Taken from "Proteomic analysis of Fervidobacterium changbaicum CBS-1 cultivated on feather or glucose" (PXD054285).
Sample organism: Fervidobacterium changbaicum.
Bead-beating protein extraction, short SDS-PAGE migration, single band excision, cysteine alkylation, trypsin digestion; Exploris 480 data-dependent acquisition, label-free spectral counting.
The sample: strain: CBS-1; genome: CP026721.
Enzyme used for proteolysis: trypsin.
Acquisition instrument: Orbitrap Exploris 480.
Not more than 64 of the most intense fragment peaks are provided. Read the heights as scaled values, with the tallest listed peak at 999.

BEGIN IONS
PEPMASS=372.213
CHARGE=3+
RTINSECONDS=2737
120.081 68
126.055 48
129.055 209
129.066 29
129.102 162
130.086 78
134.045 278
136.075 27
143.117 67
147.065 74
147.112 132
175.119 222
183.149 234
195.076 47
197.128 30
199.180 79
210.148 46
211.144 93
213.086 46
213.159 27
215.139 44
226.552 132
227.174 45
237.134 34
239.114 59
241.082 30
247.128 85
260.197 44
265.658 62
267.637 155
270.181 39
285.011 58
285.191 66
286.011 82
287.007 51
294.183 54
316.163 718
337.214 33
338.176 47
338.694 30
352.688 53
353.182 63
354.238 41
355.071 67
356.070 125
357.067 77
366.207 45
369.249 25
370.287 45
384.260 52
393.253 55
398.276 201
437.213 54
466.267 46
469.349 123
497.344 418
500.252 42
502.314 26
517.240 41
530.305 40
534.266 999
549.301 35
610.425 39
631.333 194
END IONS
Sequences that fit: {"QELITHVFK": "90%"}
Modifications: none
Chemical formula: C52H83N13O14
Calculated mass: 1113.6182 Da
Intensity explained: 14%
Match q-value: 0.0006
Protein: FecR family protein (CBS1_06385, A0ABX5QSA4)
Neutral mass: 1113.617 Da
Fragment assignments:
120.081: imm F
129.102: y1-H2O+
130.086: y1-NH3+
147.112: y1+
197.128: y3++
241.082: b2-NH3+
265.658: y4++
294.183: y2+
352.688: b6-H2O++
353.182: b3-H2O+
366.207: parent-H2O+++
393.253: y3+
466.267: b4-H2O+
530.305: y4+